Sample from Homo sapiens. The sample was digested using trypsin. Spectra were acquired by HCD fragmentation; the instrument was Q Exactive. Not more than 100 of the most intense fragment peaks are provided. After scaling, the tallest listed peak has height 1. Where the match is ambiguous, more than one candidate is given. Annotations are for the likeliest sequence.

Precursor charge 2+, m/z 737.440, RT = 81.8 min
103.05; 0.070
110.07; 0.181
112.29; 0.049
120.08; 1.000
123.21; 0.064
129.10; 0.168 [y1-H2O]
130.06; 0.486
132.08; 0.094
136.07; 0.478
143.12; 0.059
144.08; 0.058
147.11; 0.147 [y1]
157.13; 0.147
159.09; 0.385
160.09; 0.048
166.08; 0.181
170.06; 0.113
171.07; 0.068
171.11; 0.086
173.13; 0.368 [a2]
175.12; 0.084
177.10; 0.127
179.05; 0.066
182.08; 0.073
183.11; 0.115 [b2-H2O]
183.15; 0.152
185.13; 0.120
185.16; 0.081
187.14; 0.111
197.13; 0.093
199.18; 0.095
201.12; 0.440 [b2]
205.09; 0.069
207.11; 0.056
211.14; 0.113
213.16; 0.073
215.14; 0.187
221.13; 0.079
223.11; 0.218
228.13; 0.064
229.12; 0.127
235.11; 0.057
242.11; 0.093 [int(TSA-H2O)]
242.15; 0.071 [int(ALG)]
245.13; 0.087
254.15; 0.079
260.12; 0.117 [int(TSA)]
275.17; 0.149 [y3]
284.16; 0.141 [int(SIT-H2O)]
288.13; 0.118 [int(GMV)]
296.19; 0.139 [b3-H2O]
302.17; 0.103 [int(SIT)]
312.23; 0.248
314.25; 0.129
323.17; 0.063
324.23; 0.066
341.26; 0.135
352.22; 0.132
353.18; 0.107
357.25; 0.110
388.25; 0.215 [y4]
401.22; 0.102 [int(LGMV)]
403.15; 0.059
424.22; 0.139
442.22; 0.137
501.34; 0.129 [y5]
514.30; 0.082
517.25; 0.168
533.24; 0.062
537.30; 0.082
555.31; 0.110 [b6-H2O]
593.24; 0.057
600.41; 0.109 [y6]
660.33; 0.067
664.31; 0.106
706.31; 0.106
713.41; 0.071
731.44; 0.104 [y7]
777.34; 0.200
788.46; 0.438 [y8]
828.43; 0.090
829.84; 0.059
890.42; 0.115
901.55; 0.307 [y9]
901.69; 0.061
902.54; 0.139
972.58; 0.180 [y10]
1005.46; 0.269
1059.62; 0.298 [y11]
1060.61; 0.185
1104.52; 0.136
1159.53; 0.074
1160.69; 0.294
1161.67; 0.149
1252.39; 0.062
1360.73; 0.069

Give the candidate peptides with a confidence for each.
- ISITSALGMVLLGAK (prob. 99%)

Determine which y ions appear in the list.
y1, y3, y4, y5, y6, y7, y8, y9, y10 and y11.

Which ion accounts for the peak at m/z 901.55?
The peak at m/z 901.55 is the ion y9, which here means the last 9 residues (LGMVLLGAK), charge 1+.

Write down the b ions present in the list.
b2.

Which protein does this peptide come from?
Serpin B3 (SERPINB3, P29508), residues 32 to 46 (other genes whose proteins hold it: 1).